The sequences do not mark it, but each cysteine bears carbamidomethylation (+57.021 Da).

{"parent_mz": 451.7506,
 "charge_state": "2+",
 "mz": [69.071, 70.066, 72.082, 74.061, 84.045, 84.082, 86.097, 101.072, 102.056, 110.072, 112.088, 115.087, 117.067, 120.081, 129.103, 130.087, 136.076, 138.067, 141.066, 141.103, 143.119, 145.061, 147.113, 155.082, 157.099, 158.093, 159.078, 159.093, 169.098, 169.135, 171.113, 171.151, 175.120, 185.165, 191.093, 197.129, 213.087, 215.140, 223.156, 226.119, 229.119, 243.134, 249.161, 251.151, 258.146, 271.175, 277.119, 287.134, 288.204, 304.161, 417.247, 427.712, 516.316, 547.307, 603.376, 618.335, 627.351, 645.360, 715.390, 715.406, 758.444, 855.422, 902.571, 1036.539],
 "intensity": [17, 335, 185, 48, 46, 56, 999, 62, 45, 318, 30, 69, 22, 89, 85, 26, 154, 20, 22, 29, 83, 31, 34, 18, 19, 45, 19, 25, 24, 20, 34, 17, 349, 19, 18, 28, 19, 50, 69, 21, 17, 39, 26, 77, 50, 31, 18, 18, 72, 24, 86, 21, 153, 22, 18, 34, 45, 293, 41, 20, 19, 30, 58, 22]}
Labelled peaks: 175.120 is y1 +R, 304.161 is y2 +E, 417.247 is y3 +L, 516.316 is y4 +V, 645.360 is y5 +E, 758.444 is y6 +I, 145.061 is b2 +SG, 258.146 is b3 +I, 158.093 is y1-NH3, 287.134 is y2-NH3, 627.351 is y5-H2O, 117.067 is a2, 143.119 is int GI-CO, 171.113 is int GI, 215.140 is int IE-CO, 229.119 is int EV, 243.134 is int IE, 72.082 is V immonium, 84.045 is E-H2O immonium, 86.097 is L/I immonium, 102.056 is E immonium, 112.088 is R-NH3 immonium
Candidates:
1. SGIEVLER 99%
Modifications: none | Monoisotopic mass: 901.4869 Da | Precursor mass error: -0.3 ppm | Bond coverage: 6 of 7 | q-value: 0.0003 | Source protein: 1-acyl-sn-glycerol-3-phosphate acyltransferase (plsC3, A0ABY3Z829) | Location: 103-110 | Taxon: Streptomyces rimosus | Observed mass: 901.487 Da | Order not shown by the fragments: S1-G2

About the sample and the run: Species of origin: Streptomyces rimosus subsp. rimosus. The sample: material: cells. The protease used was trypsin. The instrument was Q Exactive HF. Fragment peaks have been charge-reduced to 1+ wherever their charge could be determined.